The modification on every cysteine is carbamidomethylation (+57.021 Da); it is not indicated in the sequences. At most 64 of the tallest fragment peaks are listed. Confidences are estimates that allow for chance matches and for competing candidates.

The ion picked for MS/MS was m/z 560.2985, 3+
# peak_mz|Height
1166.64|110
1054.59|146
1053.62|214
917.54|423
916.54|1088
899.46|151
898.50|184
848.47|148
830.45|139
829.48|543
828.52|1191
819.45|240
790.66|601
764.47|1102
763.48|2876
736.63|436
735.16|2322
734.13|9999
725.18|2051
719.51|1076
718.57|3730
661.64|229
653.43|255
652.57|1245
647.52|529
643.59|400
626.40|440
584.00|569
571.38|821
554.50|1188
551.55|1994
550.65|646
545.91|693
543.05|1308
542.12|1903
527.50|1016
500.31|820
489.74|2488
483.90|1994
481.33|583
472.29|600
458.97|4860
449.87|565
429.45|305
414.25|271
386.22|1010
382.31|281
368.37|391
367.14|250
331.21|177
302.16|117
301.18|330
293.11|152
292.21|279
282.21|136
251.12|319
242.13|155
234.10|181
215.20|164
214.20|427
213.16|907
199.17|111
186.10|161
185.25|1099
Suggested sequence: VIYHLHPTFANPNR
ID confidence: confident, 99%
Other candidates: none
Molecular formula: C78H115N23O19
Mass error: -0.2 ppm
Matched intensity: 68%
Bonds covered: 11 of 13
Source protein: Transcription initiation factor TFIID subunit 14 (TAF14, P35189)
Residues: 54-67
Observed mass: 1677.874 Da
Peak annotations: 734.13 is y12 2+, 458.97 is y8 2+, 718.57 is y6, 763.48 is b6, 489.74 is y12 3+, 652.57 is y11 2+, 554.50 is prec-H2O 3+, 764.47 is b6 isotope, 185.25 is a2, 916.54 is y8, 719.51 is y6 isotope, 527.50 is y9 2+, 386.22 is y3, 213.16 is b2, 571.38 is y5, 500.31 is y4, 545.91 is b9-H2O 2+, 790.66 is y13 2+, 472.29 is b8-H2O 2+, 481.33 is b8 2+, 584.00 is y10 2+, 449.87 is y8-H2O 2+, 647.52 is b11 2+, 626.40 is b5, 917.54 is y8 isotope, 382.31 is b6 2+, 819.45 is y7, 1053.62 is y9, 1054.59 is y9 isotope, 1166.64 is y10

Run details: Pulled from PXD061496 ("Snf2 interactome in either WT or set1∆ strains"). Biological source: Saccharomyces cerevisiae. Recorded for this sample: material: Snf2-GFP affinity purification; extract: GFP nanobody pull-down, in-gel trypsin digest. Proteolysis: trypsin. The instrument used was Orbitrap Fusion. The fragment scans are low resolution (about ±0.5 m/z).